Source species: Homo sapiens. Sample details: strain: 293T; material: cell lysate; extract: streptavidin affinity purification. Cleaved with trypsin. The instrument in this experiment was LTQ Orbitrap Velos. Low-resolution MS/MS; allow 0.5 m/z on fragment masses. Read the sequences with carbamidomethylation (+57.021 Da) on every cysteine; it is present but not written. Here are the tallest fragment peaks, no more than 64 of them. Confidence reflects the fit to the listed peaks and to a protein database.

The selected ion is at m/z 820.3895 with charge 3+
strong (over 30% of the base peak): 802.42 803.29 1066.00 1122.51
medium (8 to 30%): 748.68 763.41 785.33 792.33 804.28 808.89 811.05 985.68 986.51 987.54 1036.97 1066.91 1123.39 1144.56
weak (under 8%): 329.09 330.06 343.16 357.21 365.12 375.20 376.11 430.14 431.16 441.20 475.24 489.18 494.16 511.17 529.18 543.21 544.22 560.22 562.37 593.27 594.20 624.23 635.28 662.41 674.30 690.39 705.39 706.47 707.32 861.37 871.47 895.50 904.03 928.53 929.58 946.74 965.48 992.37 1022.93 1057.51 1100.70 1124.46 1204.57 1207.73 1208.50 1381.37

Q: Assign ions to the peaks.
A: 992.37 -> y7; 662.41 -> y10^2; 871.47 -> y14^2; 928.53 -> y15^2; 1066.00 -> y17^2; 1122.51 -> y18^2; 748.68 -> y18^3; 329.09 -> b3; 690.39 -> a6

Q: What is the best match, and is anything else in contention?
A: SQICDNAALYAQK(+4.03)YDEEFQR(+6.02)
Match probability: 99%

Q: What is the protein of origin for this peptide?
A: Exportin-2 (CSE1L, P55060), residues 269 to 288.

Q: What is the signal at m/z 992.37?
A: It is y7 at m/z 992.37: the last 7 residues (YDEEFQR), charge 1+.

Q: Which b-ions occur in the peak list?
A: b3.